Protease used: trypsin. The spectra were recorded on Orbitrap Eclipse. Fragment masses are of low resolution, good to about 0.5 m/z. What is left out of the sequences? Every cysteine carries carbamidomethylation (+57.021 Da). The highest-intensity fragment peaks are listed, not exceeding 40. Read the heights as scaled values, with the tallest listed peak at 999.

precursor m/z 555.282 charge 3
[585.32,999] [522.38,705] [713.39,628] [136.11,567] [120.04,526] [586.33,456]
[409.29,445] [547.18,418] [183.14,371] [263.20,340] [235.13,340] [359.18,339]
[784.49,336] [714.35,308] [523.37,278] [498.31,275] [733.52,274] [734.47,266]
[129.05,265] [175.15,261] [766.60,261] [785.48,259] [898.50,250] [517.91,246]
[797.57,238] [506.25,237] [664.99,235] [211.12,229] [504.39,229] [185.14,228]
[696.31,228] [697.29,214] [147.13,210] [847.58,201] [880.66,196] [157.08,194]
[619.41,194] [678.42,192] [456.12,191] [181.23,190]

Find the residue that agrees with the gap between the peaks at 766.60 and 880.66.
Spacing 114.06 -> asparagine (N), residue mass 114.04.

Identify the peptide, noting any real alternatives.
1. LPPTLPFNAQSCYR, 0.99

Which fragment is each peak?
175.15 -> y1 | 498.31 -> y3 | 585.32 -> y4 | 713.39 -> y5 | 784.49 -> y6 | 898.50 -> y7 | 211.12 -> b2 | 409.29 -> b4 | 522.38 -> b5 | 766.60 -> b7 | 880.66 -> b8 | 696.31 -> y5-NH3 | 504.39 -> b5-H2O | 183.14 -> a2 | 619.41 -> b6 or y10-H2O^2 | 120.04 -> F immonium | 136.11 -> Y immonium | 586.33 -> y4 iso1 | 714.35 -> y5 iso1

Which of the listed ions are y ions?
y1, y3, y4, y5, y6 and y7.

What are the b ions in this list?
b2, b4, b5, b7 and b8.

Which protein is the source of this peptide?
Microtubule associated protein SPM1 (SPM1, S8F1Y1), residues 235 to 248.